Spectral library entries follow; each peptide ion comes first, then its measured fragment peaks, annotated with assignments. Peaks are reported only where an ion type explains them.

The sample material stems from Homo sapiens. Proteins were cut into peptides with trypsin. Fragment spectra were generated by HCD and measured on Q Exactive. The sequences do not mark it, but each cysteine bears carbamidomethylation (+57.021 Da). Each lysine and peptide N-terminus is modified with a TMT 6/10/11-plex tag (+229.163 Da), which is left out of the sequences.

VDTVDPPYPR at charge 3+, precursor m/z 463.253
112.087 8 immonium R-NH3
136.076 97 immonium Y
158.092 13 y1-NH3
175.119 34 y1
230.171 100 whole tag
233.128 11 int PY-CO
255.146 38 y2-NH3
261.123 8 int PY
266.647 9 y4++
272.172 27 y2
301.244 12 a1
315.174 13 y5++
329.241 19 b1
358.175 11 int PPY
435.236 13 y3
444.266 92 b2
517.317 24 a3
527.304 20 b3-H2O
532.288 93 y4
545.314 78 b3
612.312 4 y5-NH3
616.384 8 a4
629.342 75 y5
644.378 9 b4
759.408 30 b5
Est. probability: 99%